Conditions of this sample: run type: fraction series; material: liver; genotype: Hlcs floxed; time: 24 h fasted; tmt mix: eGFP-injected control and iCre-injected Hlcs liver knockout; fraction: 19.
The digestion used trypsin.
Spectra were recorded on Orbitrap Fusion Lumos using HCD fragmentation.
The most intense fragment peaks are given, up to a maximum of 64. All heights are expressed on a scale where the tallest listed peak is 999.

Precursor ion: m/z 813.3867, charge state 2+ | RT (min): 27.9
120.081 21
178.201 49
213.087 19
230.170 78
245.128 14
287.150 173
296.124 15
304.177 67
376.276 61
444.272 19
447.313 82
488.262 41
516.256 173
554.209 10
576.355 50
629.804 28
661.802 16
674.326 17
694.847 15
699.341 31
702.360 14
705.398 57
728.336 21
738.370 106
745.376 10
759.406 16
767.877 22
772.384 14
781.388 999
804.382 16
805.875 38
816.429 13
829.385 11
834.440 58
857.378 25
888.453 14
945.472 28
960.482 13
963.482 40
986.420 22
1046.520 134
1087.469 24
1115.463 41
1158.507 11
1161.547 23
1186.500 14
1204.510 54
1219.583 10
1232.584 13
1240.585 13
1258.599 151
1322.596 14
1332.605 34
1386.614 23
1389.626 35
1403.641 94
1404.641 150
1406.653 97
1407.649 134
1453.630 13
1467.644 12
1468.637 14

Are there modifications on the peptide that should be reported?
Yes, it is modified: oxidation on M5 and a TMT 6/10/11-plex tag on K11.

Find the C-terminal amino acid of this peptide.
Lysine (K).

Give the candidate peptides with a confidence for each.
1) FRPDM(ox)EEEEAK(tmt)	almost certain

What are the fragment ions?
[(120.081, "F immonium"), (230.170, "tag ion"), (287.150, "b2-NH3"), (304.177, "b2"), (376.276, "y1"), (447.313, "y2"), (488.262, "a4"), (516.256, "b4"), (576.355, "y3"), (629.804, "y9-CH4SO++"), (661.802, "y9++"), (705.398, "y4"), (728.336, "b6-CH4SO"), (781.388, "precursor-CH4SO++"), (804.382, "precursor-H2O++"), (816.429, "y5-H2O"), (834.440, "y5"), (857.378, "b7-CH4SO"), (945.472, "y6-H2O"), (963.482, "y6"), (986.420, "b8-CH4SO"), (1046.520, "y7-CH4SO"), (1115.463, "b9-CH4SO"), (1161.547, "y8-CH4SO"), (1186.500, "b10-CH4SO"), (1258.599, "y9-CH4SO"), (1322.596, "y9")]

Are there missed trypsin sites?
None present.

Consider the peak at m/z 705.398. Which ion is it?
The signal at m/z 705.398 corresponds to y4, namely the last 4 residues (EEAK), charge 1+.